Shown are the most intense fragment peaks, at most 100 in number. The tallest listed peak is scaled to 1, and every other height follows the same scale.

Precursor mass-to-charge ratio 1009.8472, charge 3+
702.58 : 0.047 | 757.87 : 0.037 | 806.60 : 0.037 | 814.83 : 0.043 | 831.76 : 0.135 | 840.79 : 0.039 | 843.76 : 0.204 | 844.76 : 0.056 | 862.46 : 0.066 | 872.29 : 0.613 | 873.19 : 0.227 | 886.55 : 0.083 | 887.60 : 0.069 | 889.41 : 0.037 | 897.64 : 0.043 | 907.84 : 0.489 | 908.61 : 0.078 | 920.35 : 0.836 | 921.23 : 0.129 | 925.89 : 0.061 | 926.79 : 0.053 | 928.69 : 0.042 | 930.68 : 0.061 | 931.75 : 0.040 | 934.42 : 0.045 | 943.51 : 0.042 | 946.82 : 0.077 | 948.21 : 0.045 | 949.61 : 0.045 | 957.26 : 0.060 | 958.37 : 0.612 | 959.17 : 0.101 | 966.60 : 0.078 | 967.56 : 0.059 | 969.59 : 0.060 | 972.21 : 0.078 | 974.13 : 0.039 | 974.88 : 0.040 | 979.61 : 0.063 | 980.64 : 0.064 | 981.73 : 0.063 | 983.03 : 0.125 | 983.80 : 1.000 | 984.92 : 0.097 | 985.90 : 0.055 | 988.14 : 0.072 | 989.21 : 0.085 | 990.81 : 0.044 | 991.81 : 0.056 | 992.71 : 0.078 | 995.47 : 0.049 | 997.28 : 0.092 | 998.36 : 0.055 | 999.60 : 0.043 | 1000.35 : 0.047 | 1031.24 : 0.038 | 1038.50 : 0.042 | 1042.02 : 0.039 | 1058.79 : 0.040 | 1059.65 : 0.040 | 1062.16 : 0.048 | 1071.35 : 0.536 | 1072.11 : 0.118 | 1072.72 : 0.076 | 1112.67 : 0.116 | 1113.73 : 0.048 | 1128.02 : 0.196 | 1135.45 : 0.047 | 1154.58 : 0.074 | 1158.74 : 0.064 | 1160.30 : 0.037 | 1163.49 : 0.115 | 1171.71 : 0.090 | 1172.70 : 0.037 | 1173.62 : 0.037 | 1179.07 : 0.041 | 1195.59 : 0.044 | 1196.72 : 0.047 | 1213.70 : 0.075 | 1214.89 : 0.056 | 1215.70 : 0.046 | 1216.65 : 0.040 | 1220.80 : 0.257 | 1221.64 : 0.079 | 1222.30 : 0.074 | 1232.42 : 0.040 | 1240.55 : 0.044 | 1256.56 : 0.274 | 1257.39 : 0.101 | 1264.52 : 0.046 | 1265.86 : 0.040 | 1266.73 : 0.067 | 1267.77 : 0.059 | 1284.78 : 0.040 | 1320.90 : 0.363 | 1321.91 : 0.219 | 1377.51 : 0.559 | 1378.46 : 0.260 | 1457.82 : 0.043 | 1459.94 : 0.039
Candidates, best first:
- LC[Carbamidomethyl]LEADALLLTAGGN[Deamidated]LEDELREEVVQR - more likely than not, 75%
- LC[Carbamidomethyl]LEADALLLTAGGNLEDELREEVVQ[Deamidated]R - less likely, 10%
- other - less likely, 15%
The doubt is over which residue is modified.
Protein match: Zinc transporter ZIP12 (Slc39a12, Q5FWH7)
Protein's organism: Mus musculus
Annotated peaks (first sequence): 843.76 [y14²⁺]; 872.29 [y15²⁺]; 886.55 [b8]; 907.84 [y16²⁺]; 958.37 [y17²⁺]; 1071.35 [y19²⁺]; 1112.67 [b10]; 1113.73 [b10 isotope]; 1128.02 [y20²⁺]; 1163.49 [y21²⁺]; 1213.70 [b11]; 1214.89 [b11 isotope]; 1256.56 [y23²⁺]; 1284.78 [b12]; 1320.90 [y24²⁺]; 1377.51 [y25²⁺]

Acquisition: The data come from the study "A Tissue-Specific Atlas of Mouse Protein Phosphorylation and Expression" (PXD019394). Material from Mus musculus was analysed. Sample details: run type: fraction series; material: brain; extract: whole proteome, in-gel tryptic digest; fraction: 6. The protease used was trypsin. Fragment spectra were generated by CID and measured on LTQ Orbitrap. Fragments were measured at unit resolution, so match them within 0.5 m/z.